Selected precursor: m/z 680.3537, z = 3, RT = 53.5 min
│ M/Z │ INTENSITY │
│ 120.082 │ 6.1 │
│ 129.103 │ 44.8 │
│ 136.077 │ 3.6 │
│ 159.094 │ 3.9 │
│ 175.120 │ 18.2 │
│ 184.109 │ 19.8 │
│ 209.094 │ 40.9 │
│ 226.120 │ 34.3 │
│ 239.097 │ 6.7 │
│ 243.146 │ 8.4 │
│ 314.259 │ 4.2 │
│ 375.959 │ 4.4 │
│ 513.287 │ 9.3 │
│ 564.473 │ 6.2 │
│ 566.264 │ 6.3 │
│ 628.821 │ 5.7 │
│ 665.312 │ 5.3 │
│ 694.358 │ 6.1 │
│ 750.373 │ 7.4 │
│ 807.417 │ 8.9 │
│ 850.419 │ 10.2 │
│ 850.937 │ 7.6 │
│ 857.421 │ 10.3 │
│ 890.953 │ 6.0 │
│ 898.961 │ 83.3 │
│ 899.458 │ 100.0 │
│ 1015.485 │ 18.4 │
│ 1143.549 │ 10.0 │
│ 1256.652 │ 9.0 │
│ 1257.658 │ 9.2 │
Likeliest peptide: NKPSLGWLQSAYKEFDR (confident)
Modified residues: none
Elemental formula: C93H139N25O27
Precursor error: +5.9 ppm
Bond coverage: 9 of 16
Protein: Rho GTPase-activating protein 8 (ARHGAP8, P85298)
Position in protein: 83-99
Peak identities: 175.12 -> y1; 566.26 -> y4; 694.36 -> y5; 857.42 -> y6; 1015.49 -> y8; 1143.55 -> y9; 628.82 -> y10++; 750.37 -> y12++; 898.96 -> y15++; 243.15 -> b2; 226.12 -> b2-NH3; 120.08 -> immonium F; 136.08 -> immonium Y; 159.09 -> immonium W; 899.46 -> y15++ isotope

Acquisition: The sample under study is from Homo sapiens. Proteins were subjected to digestion with trypsin. Peptides were fragmented with HCD.